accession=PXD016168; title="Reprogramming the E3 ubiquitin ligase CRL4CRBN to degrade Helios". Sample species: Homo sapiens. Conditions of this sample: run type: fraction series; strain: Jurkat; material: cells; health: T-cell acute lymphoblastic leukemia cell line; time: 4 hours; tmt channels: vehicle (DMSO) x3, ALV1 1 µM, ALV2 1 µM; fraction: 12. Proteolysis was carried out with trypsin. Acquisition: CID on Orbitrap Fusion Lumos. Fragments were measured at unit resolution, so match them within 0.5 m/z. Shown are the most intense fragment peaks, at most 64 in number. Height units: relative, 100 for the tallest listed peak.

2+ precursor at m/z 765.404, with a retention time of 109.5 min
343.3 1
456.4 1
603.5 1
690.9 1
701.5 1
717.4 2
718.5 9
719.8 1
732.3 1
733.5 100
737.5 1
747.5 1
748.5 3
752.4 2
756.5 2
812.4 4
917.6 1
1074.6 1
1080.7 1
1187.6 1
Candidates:
1) [+229.1629]-LLFDQAYQM[+15.9949]R	90%
Mods: a TMT 6/10/11-plex tag on the N-terminus and oxidation on M9 | Chemical formula: C66[13C]4H109N16[15N]O19S | Calculated monoisotopic mass: 1528.7911 Da | Share of listed intensity explained: 14% | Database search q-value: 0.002 | Source protein: ATPase family AAA domain-containing protein 2 (ATAD2, Q6PL18) | Residues: 515-524 | Protein's organism: Homo sapiens | Measured neutral mass: 1528.793 Da
Peak annotations: 812.4: y6, 343.3: b1, 456.4: b2, 603.5: b3, 718.5: b4, 917.6: b6, 1080.7: b7